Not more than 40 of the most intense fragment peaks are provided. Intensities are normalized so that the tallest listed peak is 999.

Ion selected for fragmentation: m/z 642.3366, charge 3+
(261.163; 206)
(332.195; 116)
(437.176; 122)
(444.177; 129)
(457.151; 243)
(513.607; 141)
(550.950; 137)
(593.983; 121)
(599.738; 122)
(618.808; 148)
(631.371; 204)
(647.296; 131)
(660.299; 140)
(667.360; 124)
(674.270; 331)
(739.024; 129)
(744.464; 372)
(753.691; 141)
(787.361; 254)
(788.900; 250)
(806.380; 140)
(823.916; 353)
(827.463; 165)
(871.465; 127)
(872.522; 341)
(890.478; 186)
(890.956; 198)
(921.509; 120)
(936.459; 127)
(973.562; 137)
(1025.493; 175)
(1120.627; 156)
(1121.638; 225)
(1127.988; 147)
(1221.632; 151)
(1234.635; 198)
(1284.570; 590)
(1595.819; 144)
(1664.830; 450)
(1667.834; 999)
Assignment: FLAQDETFTQLENLKK
Chance of being right: 0.90
Not ruled out: none
Modifications: none | Formula: C87H137N21O28 | Intensity explained: 34% | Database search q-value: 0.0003 | Source protein: Outer dynein arm-docking complex subunit 3 (ODAD3, Q8BSN3) | Protein positions: 374-389 | Neutral mass: 1923.988 Da
Labelled peaks: b2 at 261.16, b3 at 332.20, y5 at 631.37, y11-NH3++ at 667.36, y6 at 744.46, b7-H2O at 787.36, y13-NH3++ at 788.90, y14-H2O++ at 823.92, y7 at 872.52, y8 at 973.56, y9 at 1120.63, y14 at 1664.83

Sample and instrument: Sampled organism(s): Mus musculus. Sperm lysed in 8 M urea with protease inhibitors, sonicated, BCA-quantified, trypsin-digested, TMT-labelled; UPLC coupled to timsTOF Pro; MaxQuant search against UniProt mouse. The sample: material: sperm from caudal epididymis; time: 8 weeks old; multiplexed genotypes: Tmem232 knockout and wild type. The digesting enzyme was trypsin. Instrument = timsTOF Pro. Where isotope peaks gave a fragment's charge, it was converted to its singly charged m/z.